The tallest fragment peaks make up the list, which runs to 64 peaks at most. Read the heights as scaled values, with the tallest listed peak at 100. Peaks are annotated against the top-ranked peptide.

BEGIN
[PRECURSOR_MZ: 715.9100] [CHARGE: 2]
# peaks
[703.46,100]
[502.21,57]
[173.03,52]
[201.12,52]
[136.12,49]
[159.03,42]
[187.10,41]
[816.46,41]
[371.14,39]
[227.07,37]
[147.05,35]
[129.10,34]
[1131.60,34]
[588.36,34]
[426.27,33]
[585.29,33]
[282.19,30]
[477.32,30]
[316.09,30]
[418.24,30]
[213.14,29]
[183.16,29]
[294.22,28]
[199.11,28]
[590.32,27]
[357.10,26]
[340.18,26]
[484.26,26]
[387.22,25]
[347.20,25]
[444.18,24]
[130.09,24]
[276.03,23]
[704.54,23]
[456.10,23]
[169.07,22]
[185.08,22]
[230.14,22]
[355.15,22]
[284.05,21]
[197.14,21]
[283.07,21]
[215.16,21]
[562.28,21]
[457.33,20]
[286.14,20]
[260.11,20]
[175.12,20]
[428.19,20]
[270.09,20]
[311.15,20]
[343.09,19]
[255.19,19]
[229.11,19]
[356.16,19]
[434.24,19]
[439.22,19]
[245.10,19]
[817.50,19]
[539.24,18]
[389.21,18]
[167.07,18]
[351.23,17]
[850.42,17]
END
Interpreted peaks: none
Top hit: no reliable match
Observed mass: 1429.805 Da

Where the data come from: Sampled organism(s): Mus musculus. MS used: Orbitrap Fusion Lumos. Expect fragment mass errors of up to 0.5 m/z.